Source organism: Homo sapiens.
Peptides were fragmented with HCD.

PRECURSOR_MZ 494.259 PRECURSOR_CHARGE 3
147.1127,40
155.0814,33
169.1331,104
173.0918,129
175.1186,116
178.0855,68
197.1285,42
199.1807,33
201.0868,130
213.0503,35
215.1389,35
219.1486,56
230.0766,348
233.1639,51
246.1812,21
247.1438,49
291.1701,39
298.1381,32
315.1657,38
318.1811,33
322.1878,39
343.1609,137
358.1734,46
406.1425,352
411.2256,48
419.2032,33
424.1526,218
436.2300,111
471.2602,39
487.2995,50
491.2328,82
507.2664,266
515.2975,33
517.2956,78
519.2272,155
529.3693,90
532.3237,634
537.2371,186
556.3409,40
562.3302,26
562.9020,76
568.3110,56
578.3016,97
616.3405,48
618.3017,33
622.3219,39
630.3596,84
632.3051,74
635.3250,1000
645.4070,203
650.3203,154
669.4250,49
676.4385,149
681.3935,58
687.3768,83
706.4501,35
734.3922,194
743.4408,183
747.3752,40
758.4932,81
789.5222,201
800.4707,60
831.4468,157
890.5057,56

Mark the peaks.
175.12 y1; 322.19 y2; 436.23 y3; 507.27 y4; 578.30 y5; 635.33 y6; 734.39 y7; 831.45 y8; 424.15 b3; 537.24 b4; 650.32 b5; 747.38 b6; 419.20 y3-NH3; 618.30 y6-NH3; 406.14 b3-H2O; 519.23 b4-H2O; 632.31 b5-H2O; 622.32 a5; 169.13 internal PV-CO; 197.13 internal PV; 471.26 internal M[Oxidation]ILP

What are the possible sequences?
EFM[Oxidation]ILPVGAANFR - 0.99

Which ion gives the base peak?
The peak at m/z 635.3250 is y6: the last 6 residues (GAANFR), charge 1+.

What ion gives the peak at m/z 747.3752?
m/z 747.3752 is due to b6, that is, the first 6 residues (EFMILP), charge 1+.

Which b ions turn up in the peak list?
b3, b4, b5 and b6.